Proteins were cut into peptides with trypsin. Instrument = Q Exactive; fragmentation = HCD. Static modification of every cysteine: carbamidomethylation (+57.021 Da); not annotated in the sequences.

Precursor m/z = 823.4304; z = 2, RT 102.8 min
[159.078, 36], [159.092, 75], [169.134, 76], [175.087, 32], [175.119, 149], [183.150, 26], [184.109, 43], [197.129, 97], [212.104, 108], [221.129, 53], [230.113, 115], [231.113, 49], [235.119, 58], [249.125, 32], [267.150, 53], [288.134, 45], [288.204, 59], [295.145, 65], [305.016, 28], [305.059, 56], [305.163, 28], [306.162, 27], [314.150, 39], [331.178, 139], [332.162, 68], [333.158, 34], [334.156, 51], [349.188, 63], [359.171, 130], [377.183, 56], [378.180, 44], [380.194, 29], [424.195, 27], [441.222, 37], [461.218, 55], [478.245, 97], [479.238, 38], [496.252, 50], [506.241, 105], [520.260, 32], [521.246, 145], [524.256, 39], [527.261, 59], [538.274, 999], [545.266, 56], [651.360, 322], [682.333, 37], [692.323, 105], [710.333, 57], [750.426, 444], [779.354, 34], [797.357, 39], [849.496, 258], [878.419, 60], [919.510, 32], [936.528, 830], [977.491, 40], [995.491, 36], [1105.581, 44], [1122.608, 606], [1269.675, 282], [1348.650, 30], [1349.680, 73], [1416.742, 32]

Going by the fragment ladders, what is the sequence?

The neutral mass of the precursor (m/z 823.4304, 2+) is 1644.846 Da.

The y-ion series, read from the C-terminus, with a start of 19.018 (water plus a proton):
y1 175.119: +156.101 = R
y3 441.222: +266.103 = a gap that fits E + H (order open)
y4 538.274: +97.052 = P
y5 651.360: +113.086 = L/I
y6 750.426: +99.066 = V
y7 849.496: +99.070 = V
y8 936.528: +87.032 = S
y9 1122.608: +186.080 = W
y10 1269.675: +147.067 = F
y11 1416.742: +147.067 = F
MH+ - last y ion: 229.11 = a gap that fits Q + T (order open)

From a start of one proton (1.007), the b ions read from the N-terminal end:
b 230.113: +229.106 = a gap that fits Q + T (order open)
b 377.183: +147.070 = F
b 524.256: +147.073 = F
b 710.333: +186.077 = W
b 797.357: +87.024 = S

Combined: <229.106>FFWSVVLP<266.103>R. These steps give only the mass of each gap. Any L could be I.

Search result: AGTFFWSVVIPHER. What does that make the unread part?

229.106 Da is AGT, whose residues add up to 229.106.
266.103 Da is HE, whose residues add up to 266.102.
Peptide mass: 1644.841 Da (calculated).

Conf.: confident, 99%
Fragment ions:
mz,ion
159.08,GT internal
159.09,imm. W
175.12,y1
212.10,b3-18
221.13,TF-28 internal
230.11,b3
231.11,TF-18 internal
235.12,PH internal
249.13,TF internal
267.15,FF-28 internal
295.15,FF internal
306.16,FW-28 internal
334.16,FW internal
349.19,a4
359.17,b4-18
377.18,b4
424.20,y3-17
441.22,y3
506.24,b5-18
520.26,y4-18
521.25,y4-17
524.26,b5
538.27,y4
651.36,y5
682.33,a6
692.32,b6-18
710.33,b6
750.43,y6
779.35,b7-18
797.36,b7
849.50,y7
878.42,b8-18
936.53,y8
977.49,b9-18
1105.58,y9-17
1122.61,y9
1269.68,y10
1416.74,y11